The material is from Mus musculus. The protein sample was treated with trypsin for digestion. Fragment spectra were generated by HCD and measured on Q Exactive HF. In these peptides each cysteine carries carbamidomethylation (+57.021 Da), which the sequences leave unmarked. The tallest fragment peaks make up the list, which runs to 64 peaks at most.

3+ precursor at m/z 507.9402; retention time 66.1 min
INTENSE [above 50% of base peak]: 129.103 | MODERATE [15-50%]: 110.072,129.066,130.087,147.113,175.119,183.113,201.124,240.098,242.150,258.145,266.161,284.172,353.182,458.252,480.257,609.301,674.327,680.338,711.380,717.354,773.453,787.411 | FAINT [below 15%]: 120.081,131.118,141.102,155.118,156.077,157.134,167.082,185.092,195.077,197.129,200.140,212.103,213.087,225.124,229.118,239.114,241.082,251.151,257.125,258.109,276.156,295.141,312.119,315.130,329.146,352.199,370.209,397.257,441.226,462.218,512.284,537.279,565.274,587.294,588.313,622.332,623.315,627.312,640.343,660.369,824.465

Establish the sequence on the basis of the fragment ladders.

The precursor's neutral mass is 1520.799 Da, given m/z 507.9402 and charge 3+.

For the y series, read from the C-terminus and start from water plus a proton (19.018):
y1 147.113: +128.095 = K
y2 284.172: +137.059 = H
y3 397.257: +113.085 = L/I
y4 512.284: +115.027 = D
y5 640.343: +128.059 = Q
y6 711.380: +71.037 = A
y7 824.465: +113.085 = L/I
From the last y ion to the whole peptide (MH+): 697.34 = a gap, not read here

b series, reading in from the N-terminus, initial value a proton (1.007):
b2 257.125: +256.118 = a mass that would fit Q + Q
b3 370.209: +113.084 = L/I
b5 627.312: +257.103 = a gap (could be A + W, or C(+57.02) + P, or E + Q, in either order)

The complement of y 824.465 lies 71.04 from b 627.312: A

These singly charged ions give only part of the sequence: (256.118 Da)L(257.103 Da)ALAQDLHK. L is written for L/I.

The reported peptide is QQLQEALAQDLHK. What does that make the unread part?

256.118 Da is QQ, whose residues add up to 256.117.
257.103 Da is QE, whose residues add up to 257.101.
Calculated mass 1520.795 Da; observed 1520.799 Da.

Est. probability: 99%
Assignments: 129.10 y1-H2O | 711.38 y6 | 110.07 immonium H | 284.17 y2 | 609.30 b5-H2O | 240.10 b2-NH3 | 266.16 y2-H2O | 147.11 y1 | 680.34 b6-H2O | 353.18 b3-NH3 | 130.09 y1-NH3 | 480.26 b4-H2O | 239.11 b2-H2O | 512.28 y4 | 352.20 b3-H2O | 397.26 y3 | 824.47 y7 | 640.34 y5 | 315.13 internal AQD | 623.32 y5-NH3 | 257.13 b2 | 622.33 y5-H2O | 370.21 b3 | 627.31 b5 | 329.15 internal QEA